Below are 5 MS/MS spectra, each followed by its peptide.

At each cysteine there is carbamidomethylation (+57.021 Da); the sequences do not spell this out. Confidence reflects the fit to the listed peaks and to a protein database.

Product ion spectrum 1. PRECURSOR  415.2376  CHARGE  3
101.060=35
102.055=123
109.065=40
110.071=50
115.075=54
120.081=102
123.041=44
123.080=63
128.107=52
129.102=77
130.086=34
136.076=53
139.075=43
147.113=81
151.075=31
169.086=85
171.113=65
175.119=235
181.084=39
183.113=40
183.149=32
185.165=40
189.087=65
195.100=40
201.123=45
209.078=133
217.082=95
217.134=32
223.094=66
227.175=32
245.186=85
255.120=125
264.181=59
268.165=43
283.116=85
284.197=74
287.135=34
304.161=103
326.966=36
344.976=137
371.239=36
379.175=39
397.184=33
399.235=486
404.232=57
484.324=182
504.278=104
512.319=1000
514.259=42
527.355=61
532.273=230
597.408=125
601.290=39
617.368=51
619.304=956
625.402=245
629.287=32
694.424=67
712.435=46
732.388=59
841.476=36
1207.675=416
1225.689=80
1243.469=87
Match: RLELLSEVER
P(correct): 99%
Formula: C53H94N16O18; Calculated monoisotopic mass: 1242.6932 Da; Share of listed intensity explained: 60%
Peaks accounted for: 175.119 y1 | 304.161 y2 | 532.273 y4 | 619.304 y5 | 732.388 y6 | 399.235 b3 | 512.319 b4 | 625.402 b5 | 712.435 b6 | 841.476 b7 | 287.135 y2-NH3 | 514.259 y4-H2O | 601.290 y5-H2O | 694.424 b6-H2O | 371.239 a3 | 484.324 a4 | 597.408 a5 | 183.113 int(LS-H2O) | 189.087 int(SE-CO) | 201.123 int(LS) | 217.082 int(SE) | 227.175 int(LL) | 102.055 immonium E

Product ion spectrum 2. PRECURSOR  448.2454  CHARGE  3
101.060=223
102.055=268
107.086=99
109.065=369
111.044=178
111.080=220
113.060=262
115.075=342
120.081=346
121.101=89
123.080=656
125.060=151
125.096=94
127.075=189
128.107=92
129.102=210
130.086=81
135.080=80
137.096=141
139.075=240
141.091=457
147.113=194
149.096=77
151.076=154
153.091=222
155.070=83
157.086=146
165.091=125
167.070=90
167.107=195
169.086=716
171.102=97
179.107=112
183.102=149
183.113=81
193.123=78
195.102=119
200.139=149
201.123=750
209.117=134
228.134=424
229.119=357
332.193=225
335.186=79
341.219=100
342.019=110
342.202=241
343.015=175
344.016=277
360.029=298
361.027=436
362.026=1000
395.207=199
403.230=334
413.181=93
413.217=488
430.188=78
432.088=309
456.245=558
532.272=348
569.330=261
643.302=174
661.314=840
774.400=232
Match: DLINILEEAGQK
P(correct): 99%
Formula: C58H99N15O21; Calculated monoisotopic mass: 1341.7140 Da; Share of listed intensity explained: 32%
Peaks accounted for: 147.113 y1 | 332.193 y3 | 403.230 y4 | 532.272 y5 | 661.314 y6 | 774.400 y7 | 229.119 b2 | 342.202 b3 | 456.245 b4 | 569.330 b5 | 129.102 y1-H2O | 130.086 y1-NH3 | 643.302 y6-H2O | 201.123 a2 | 341.219 int(LIN) | 102.055 immonium E

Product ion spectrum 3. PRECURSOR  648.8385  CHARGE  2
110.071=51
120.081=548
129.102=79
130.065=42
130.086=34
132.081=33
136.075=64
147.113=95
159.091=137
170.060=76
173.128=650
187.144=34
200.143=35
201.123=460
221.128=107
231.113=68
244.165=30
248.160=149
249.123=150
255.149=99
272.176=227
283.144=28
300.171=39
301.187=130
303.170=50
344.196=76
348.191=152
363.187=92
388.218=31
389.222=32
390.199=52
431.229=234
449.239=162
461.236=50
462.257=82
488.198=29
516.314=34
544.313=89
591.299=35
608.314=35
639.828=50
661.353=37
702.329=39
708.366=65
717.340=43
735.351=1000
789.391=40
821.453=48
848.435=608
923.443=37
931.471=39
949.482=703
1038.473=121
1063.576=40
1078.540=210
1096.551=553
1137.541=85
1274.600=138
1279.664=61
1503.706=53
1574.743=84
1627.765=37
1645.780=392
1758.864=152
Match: SLFTISGEVDTK
P(correct): 99%
Formula: C57H93N13O21; Calculated monoisotopic mass: 1295.6609 Da; Share of listed intensity explained: 69%
Peaks accounted for: 147.113 y1 | 248.160 y2 | 363.187 y3 | 462.257 y4 | 591.299 y5 | 735.351 y7 | 848.435 y8 | 949.482 y9 | 1096.551 y10 | 201.123 b2 | 348.191 b3 | 449.239 b4 | 129.102 y1-H2O | 130.086 y1-NH3 | 717.340 y7-H2O | 931.471 y9-H2O | 1078.540 y10-H2O | 431.229 b4-H2O | 544.313 b5-H2O | 173.128 a2 | 639.828 precursor-H2O(2+) | 221.128 int(FT-CO) | 231.113 int(FT-H2O) | 249.123 int(FT) | 120.081 immonium F

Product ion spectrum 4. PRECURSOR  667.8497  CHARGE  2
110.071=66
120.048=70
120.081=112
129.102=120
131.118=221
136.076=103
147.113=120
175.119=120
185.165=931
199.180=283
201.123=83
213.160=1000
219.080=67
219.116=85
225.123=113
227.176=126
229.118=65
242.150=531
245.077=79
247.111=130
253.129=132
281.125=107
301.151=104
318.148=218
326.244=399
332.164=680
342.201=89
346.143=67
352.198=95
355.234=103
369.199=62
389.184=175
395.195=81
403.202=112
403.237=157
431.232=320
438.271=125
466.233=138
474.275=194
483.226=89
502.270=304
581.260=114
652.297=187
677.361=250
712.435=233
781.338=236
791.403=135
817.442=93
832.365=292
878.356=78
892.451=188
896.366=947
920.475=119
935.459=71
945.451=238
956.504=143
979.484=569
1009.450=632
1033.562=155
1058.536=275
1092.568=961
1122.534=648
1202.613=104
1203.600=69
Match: LVLLDEADAM(ox)TK
P(correct): 99%
Formula: C57H99N13O21S; Calculated monoisotopic mass: 1333.6799 Da; Share of listed intensity explained: 44%
Peaks accounted for: 147.113 y1 | 395.195 y3 | 466.233 y4 | 581.260 y5 | 652.297 y6 | 781.338 y7 | 896.366 y8 | 1009.450 y9 | 1122.534 y10 | 213.160 b2 | 326.244 b3 | 129.102 y1-H2O | 832.365 y8-CH4SO | 878.356 y8-H2O | 945.451 y9-CH4SO | 1058.536 y10-CH4SO | 1203.600 y11-H2O | 185.165 a2 | 342.201 int(LLD)

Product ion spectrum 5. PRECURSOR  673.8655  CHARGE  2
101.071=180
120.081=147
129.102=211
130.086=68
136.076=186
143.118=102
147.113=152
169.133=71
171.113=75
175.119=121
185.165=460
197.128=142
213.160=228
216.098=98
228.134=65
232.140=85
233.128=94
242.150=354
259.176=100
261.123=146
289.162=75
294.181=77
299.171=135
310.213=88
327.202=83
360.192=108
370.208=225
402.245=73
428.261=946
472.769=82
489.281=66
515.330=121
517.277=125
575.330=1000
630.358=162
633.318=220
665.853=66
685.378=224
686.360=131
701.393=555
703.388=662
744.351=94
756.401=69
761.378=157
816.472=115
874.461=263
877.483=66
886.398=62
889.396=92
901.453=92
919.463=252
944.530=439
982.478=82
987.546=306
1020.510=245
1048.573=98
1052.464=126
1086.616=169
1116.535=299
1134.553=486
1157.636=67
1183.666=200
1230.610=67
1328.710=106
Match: YPVLLQGPTSSGK
P(correct): 90%
Formula: C61H99N15O19; Calculated monoisotopic mass: 1345.7242 Da; Share of listed intensity explained: 21%
Peaks accounted for: 147.113 y1 | 633.318 y7 | 761.378 y8 | 874.461 y9 | 987.546 y10 | 1086.616 y11 | 1183.666 y12 | 261.123 b2 | 360.192 b3 | 129.102 y1-H2O | 130.086 y1-NH3 | 744.351 y8-NH3 | 233.128 a2 | 101.071 immonium Q | 136.076 immonium Y

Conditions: Species: Nicotiana benthamiana. Digest: trypsin. The peak lists were processed by MaxQuant, which moves fragments of known charge to their 1+ m/z.